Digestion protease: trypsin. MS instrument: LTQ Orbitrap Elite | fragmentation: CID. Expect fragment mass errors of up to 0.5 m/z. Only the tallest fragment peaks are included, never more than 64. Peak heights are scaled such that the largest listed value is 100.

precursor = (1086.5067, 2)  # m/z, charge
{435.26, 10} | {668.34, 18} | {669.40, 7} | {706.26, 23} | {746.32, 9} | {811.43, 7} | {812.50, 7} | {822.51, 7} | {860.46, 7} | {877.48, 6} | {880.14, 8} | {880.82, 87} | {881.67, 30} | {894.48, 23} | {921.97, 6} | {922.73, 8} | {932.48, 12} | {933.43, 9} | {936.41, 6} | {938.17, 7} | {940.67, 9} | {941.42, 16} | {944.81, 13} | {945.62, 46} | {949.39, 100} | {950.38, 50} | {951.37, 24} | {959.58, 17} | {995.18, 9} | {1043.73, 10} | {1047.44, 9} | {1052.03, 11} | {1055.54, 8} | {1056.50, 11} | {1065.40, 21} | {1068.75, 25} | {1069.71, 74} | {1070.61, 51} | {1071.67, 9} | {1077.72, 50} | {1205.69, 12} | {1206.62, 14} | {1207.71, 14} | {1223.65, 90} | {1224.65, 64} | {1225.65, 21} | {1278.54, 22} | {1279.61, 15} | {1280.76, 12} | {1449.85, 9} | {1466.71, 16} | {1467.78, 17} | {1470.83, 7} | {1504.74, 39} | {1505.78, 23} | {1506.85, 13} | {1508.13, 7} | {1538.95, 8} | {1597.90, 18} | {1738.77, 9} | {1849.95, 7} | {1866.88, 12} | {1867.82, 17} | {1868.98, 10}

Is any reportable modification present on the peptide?
Negative.

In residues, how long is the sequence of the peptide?
18 amino acid residues.

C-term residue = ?
That is arginine (R).

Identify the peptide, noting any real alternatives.
WPEVRPELTDNEAAEEMR [near certain, 99%]

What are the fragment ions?
mz,ion
435.26,y3
706.26,y6
949.39,y8
1278.54,y11
1504.74,y13
880.82,y15 2+
668.34,b5
894.48,b7
1223.65,b10
1466.71,b12
1866.88,b16
1047.44,y9-NH3
877.48,b7-NH3
1206.62,b10-NH3
860.46,b15-H2O 2+
1849.95,b16-NH3
1077.72,precursor-H2O 2+
669.40,b5 isotope
950.38,y8 isotope
1224.65,b10 isotope
1279.61,y11 isotope
1467.78,b12 isotope
1505.78,y13 isotope
1867.82,b16 isotope

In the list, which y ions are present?
y3, y6, y8, y11, y13 and y15.

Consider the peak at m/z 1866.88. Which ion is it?
Ion b16 is the peak at m/z 1866.88: the first 16 residues (WPEVRPELTDNEAAEE), charge 1+.